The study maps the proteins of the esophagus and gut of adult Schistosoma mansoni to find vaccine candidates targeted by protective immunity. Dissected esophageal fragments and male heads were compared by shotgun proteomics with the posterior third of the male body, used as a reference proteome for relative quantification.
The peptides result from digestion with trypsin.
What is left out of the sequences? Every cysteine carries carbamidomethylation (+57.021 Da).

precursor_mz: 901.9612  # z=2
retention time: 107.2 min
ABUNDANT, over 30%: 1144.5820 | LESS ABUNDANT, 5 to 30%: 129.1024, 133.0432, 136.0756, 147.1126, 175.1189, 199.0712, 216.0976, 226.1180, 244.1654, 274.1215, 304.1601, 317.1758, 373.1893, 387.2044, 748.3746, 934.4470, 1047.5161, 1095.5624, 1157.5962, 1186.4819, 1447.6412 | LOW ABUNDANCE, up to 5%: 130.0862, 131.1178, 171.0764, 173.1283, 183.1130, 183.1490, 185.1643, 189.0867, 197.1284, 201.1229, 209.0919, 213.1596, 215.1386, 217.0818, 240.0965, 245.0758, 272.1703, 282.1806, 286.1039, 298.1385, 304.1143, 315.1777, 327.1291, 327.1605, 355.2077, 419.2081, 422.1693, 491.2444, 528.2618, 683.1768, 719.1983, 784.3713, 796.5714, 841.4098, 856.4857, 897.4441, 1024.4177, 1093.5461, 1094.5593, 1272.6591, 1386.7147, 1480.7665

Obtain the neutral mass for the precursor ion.
Result 1801.908 Da; calc: (m/z − 1.00728) × 2.

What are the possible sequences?
ISDTNKPIWMLAEER (99%)

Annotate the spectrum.
173.13 → a2
175.12 → y1
183.11 → b2-18
189.09 → internal DT-28
199.07 → internal DT-18
201.12 → b2
216.10 → internal TN
217.08 → internal DT
286.10 → internal SDT-18
298.14 → b3-18
304.11 → internal SDT
304.16 → y2
528.26 → internal PIWM
748.37 → y6
934.45 → y7
1047.52 → y8
1144.58 → y9
1272.66 → y10
1386.71 → y11

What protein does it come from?
Kinesin light chain (A0A5K4E7T8), residues 420 to 434 (not unique: other genes encoding it, 1).